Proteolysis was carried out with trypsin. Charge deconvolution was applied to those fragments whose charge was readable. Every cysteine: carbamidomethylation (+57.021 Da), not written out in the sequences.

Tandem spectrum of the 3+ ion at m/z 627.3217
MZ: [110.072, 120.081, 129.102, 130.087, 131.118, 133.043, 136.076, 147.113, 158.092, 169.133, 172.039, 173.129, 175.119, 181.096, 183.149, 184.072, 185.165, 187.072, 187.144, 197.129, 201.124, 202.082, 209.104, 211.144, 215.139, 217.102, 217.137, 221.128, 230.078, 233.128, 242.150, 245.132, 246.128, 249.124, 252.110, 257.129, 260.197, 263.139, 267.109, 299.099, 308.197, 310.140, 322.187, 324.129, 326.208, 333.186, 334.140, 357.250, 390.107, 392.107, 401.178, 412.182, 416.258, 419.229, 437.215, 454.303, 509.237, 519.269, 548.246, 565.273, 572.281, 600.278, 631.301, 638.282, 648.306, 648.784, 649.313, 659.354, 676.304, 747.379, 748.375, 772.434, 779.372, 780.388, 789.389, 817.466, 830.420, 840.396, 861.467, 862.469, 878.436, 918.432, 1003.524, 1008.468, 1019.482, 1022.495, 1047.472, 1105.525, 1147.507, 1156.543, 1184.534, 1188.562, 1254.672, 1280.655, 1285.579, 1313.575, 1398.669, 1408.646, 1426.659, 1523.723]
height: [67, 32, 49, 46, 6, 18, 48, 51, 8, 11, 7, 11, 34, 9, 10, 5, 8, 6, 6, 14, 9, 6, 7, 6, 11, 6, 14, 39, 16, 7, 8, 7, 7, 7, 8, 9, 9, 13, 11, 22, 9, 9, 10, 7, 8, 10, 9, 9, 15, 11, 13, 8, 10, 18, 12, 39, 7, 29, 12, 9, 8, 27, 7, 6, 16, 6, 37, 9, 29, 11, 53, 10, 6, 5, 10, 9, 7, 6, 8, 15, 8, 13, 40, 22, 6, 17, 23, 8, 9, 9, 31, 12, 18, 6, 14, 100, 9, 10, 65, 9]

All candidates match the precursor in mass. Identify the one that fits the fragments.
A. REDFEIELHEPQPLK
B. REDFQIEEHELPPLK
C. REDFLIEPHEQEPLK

Answer: B
Matched b and y ions by option: 6 for A, 14 for B and 6 for C.

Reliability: secure, 99%
Marked peaks:
immonium H 110.07
immonium F 120.08
y1-H2O+ 129.10
y1-NH3+ 130.09
y1+ 147.11
y2+ 260.20
int LPP 308.20
y3+ 357.25
b3+ 401.18
y4+ 454.30
int IEEH 509.24
b4+ 548.25
a5+ 648.31
b10-NH3++ 648.78
b5+ 676.30
b6+ 789.39
b7+ 918.43
a8+ 1019.48
b8+ 1047.47
a9+ 1156.54
b9+ 1184.53
a10+ 1285.58
b10+ 1313.58
a11+ 1398.67
b11-H2O+ 1408.65
b11+ 1426.66
b12+ 1523.72